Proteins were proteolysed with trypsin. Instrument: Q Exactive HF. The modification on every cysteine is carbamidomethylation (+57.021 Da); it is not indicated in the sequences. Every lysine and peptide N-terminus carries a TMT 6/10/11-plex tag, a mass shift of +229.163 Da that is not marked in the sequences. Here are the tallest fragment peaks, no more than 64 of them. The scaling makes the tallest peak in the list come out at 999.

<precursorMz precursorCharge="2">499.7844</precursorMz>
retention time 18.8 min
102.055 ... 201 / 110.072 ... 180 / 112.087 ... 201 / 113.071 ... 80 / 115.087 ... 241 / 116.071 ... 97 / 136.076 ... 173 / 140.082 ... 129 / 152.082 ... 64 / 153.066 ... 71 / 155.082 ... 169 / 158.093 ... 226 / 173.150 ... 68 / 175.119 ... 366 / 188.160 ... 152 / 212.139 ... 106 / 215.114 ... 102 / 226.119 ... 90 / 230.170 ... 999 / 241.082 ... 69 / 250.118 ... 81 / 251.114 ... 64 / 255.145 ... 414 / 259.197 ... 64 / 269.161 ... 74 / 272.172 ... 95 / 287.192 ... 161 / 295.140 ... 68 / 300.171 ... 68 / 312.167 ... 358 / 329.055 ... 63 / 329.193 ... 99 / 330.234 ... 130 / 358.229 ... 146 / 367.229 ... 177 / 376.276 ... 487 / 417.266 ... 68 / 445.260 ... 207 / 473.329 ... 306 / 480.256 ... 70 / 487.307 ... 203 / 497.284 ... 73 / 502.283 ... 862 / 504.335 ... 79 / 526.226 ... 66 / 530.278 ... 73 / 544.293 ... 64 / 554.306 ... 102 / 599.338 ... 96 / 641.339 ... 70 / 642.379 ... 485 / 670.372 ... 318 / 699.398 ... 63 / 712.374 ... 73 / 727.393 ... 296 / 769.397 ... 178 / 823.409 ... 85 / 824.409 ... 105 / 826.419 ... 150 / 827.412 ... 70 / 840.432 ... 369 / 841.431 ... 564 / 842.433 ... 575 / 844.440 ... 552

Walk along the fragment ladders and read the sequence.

The 2+ precursor ion, m/z 499.7844, has neutral mass 997.554 Da.

y series, read from the C-terminus, starting from water plus a proton (19.018):
y1 175.119: +156.101 = R
y2 272.172: +97.053 = P
y3 329.193: +57.021 = G
y5 497.284: +168.091 = perhaps A + P (order unknown)
y6 554.306: +57.022 = G
y7 641.339: +87.033 = S
y8 712.374: +71.035 = A
Whole peptide (MH+) minus the last y ion: 286.19 = G with the terminal +229.16

b ladder from the N-terminus, baseline proton = 1.007:
b1 287.192: +286.185 = G with the terminal +229.16
b2 358.229: +71.037 = A
b3 445.260: +87.031 = S
b4 502.283: +57.023 = G
b5 599.338: +97.055 = P
b6 670.372: +71.034 = A
b7 727.393: +57.021 = G
Remaining mass between the last b ion and MH+ - H2O: 253.16 = perhaps P + R (order unknown)

For the matched peptide, GASGPAGPR, the calculated mass is 997.551 Da.

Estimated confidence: firm
Peaks accounted for:
ion	m/z
y1	175.119
y2	272.172
y3	329.193
y5	497.284
y6	554.306
y7	641.339
y8	712.374
b1	287.192
b2	358.229
b3	445.260
b4	502.283
b5	599.338
b6	670.372
b7	727.393
y1-NH3	158.093
y2-NH3	255.145
y3-NH3	312.167
y5-NH3	480.256
a1	259.197
a2	330.234
a3	417.266
a6	642.379
a7	699.398
int(GPA)	226.119
Imm-R-NH3	112.087
intact tag	230.170